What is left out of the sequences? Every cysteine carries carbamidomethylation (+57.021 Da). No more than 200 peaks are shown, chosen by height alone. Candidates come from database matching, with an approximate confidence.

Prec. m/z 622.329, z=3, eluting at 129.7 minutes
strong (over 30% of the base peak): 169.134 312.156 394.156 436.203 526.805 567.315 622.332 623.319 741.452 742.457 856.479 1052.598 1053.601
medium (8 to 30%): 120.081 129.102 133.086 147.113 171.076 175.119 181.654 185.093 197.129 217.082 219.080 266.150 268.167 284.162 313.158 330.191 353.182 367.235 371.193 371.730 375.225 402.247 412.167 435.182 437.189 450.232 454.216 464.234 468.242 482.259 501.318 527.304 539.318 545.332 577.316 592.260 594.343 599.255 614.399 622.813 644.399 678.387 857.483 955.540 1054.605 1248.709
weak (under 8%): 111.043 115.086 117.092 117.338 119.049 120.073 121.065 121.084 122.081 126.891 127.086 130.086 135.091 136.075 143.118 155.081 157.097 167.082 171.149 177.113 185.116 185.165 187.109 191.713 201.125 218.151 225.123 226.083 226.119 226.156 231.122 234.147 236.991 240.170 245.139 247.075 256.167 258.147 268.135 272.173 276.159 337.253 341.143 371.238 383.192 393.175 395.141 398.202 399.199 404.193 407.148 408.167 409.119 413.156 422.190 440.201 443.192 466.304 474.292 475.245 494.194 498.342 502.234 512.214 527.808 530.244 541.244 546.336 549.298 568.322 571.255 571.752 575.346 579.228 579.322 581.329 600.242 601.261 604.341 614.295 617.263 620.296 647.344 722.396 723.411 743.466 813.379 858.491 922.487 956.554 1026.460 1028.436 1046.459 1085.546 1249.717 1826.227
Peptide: DMPSVSPVPVDPVAVVEK - confident
Modified residues: none; Molecular formula: C83H137N19O27S; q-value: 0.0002; From protein: Threonine synthase (thrC, P9WG59); Location: 339-356; Measured neutral mass: 1863.965 Da; Order not shown by the fragments: D1-M2, P3-S6, P7-V8
Peak assignments: y7 (741.452), precursor+++ (622.332), y10 (1052.598), int PVD (312.156), y8 (856.479), y10++ (526.805), y10 isotope (1053.601), int PSVSPV (567.315), int PSVS (371.193), a2 (219.080), y8 isotope (857.483), y5 (545.332), int PSV (284.162), int PSV-H2O (266.150), b6-H2O (599.255), y10++ isotope (527.304), int PVAV (367.235), y9 (955.540), int PVD isotope (313.158), y1 (147.113), y1-H2O (129.102), y10 2nd isotope (1054.605), int PVA (268.167), y12 (1248.709), y6 (644.399), y3 (375.225), b6 (617.263), y10++ 2nd isotope (527.808), int PVAVV (466.304), b8 (813.379), y12 isotope (1249.717), int PSVSPV isotope (568.322), b5-H2O (512.214), y8 2nd isotope (858.491), b2 (247.075), y5 isotope (546.336), y2 (276.159), y1-NH3 (130.086), b4-H2O (413.156), int DPVA (383.192), y4 (474.292), y2-H2O (258.147)
Apparently also in the isolation window: SELPDQLGEGVQIVGVAR/3 at m/z 623.00, with y1 (175.119), b2 (217.082), y4 (402.247), y5 (501.318), y6 (614.399), y7 (742.457)

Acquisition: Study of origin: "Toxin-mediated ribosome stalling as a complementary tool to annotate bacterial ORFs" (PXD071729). Taxonomy: Mycobacterium tuberculosis H37Rv. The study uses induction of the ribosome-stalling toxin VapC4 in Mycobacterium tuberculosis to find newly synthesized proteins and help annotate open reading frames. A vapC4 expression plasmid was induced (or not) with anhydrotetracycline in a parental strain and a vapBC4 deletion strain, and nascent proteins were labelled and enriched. Cleaved with trypsin. Note that the instrument was Orbitrap Eclipse.